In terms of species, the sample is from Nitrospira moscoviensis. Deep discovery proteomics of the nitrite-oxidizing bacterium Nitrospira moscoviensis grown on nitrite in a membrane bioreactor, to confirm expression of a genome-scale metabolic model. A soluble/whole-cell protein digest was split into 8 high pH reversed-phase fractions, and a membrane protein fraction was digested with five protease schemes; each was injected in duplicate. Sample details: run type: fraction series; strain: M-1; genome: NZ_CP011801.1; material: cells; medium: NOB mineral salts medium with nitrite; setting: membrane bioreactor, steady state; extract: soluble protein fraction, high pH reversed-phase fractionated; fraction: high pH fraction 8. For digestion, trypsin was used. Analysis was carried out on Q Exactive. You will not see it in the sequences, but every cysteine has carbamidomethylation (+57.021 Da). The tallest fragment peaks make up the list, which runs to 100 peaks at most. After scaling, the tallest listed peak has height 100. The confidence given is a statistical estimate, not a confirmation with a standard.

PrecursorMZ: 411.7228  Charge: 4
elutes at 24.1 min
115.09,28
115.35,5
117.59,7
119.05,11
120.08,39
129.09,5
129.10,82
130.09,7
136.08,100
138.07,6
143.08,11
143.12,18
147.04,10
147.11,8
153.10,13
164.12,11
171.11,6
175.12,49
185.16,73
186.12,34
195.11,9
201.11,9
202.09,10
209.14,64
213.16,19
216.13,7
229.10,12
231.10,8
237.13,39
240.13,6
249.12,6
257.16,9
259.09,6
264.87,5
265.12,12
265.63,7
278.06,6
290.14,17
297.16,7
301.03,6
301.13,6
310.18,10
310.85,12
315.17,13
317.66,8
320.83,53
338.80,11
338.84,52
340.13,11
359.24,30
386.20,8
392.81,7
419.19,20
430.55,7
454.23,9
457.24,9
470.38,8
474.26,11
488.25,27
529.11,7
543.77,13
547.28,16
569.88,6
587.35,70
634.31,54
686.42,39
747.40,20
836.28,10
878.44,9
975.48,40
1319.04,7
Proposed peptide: LVAAGKEPMLSKEDR
Conf.: 0.99
Modified residues: none
Chemical formula: C70H122N20O23S
Calculated monoisotopic mass: 1642.8712 Da
Source protein: Uncharacterized protein (NITMOv2_3627, A0A0K2GGQ6)
Position in protein: 192-206
Organism: Nitrospira moscoviensis
Observed mass: 1642.862 Da
Residues the ladder does not order: L1-V2, G5-E7
Annotation: 185.16: a2+, 634.31: y5+, 175.12: y1+, 975.48: y8+, 488.25: y8++, 747.40: y6+, 419.19: y3+, 213.16: b2+, 290.14: y2+, 547.28: y4+, 315.17: GKE internal, 543.77: y9-H2O++, 878.44: y7+, 257.16: AGK internal, 454.23: y12+++, 386.20: AGKE internal, 317.66: y5++, 265.63: y4-NH3++, 430.55: y11+++, 297.16: GKE-H2O internal
Another precursor seems to contribute: HVLDALR, charge 2, m/z 412.24; its peaks: 237.13: b2+, 359.24: y3+, 474.26: y4+, 587.35: y5+, 686.42: y6+